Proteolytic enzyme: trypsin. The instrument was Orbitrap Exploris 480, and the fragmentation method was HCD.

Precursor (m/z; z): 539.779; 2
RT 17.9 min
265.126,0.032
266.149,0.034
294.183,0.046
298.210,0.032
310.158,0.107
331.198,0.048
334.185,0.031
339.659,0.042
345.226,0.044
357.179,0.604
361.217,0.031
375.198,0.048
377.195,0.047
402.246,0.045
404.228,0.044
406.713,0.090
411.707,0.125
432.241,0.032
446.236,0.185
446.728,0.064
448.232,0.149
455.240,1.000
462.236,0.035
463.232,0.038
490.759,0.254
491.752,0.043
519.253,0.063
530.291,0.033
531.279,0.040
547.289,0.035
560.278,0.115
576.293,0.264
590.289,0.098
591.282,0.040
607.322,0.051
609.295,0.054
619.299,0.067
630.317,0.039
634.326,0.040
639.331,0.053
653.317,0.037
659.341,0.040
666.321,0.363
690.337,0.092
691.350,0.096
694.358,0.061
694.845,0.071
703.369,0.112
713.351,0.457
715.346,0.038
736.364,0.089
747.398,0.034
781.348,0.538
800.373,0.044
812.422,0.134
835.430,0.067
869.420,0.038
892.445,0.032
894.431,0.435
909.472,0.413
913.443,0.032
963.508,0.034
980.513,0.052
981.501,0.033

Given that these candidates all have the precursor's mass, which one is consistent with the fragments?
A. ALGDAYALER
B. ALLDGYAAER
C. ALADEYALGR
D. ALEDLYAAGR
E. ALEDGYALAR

ALLDGYAAER, listed as B. Matches (b and y ions) = 3 for A, 7 for B, 2 for C, 1 for D and 1 for E.

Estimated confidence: 99%
Ions assigned: 781.348 y7 | 894.431 y8 | 666.321 y6 | 446.236 y4 | 609.295 y5 | 375.198 y3 | 298.210 b3